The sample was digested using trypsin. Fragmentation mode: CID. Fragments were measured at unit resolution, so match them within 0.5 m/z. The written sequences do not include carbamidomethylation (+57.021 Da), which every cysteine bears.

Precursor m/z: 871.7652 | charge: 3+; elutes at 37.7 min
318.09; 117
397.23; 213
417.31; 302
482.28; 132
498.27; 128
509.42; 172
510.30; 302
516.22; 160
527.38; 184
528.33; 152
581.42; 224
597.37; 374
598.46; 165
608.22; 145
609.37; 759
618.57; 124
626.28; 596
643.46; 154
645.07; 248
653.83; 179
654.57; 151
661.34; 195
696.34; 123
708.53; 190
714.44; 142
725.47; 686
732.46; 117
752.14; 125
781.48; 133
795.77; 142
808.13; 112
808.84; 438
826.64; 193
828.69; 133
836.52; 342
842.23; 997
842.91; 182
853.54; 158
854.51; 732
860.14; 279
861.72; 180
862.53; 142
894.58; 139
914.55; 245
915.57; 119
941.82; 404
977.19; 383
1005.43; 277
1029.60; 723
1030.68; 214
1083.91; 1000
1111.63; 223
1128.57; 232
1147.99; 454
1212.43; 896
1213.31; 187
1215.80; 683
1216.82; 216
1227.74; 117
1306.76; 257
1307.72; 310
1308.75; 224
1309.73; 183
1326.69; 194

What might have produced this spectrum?
LIGHSEQELLDAPVSYEAGRQETA - 99%

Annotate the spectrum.
661.34: y_6, 732.46: y_7, 1111.63: y_10, 1307.72: y_12, 654.57: y_12(2+), 894.58: b_8, 618.57: b_11(2+), 1306.76: b_12, 653.83: b_12(2+), 752.14: b_14(2+), 941.82: b_17(2+), 977.19: b_18(2+), 1005.43: b_19(2+), 1083.91: b_20(2+), 1147.99: b_21(2+), 1212.43: b_22(2+), 808.84: b_22(3+), 842.23: b_23(3+), 714.44: y_7-H2O, 1308.75: y_12+i

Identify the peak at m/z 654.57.
The ion y_12(2+) accounts for m/z 654.57: the last 12 residues (PVSYEAGRQETA), charge 2+.

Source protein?
Serine protease Do-like HtrB (htrB, Q9R9I1), residues 29 to 52.

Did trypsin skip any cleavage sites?
1, C-terminal to R20.

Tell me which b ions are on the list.
b8, b11, b12, b14, b17, b18, b19, b20, b21, b22 and b23.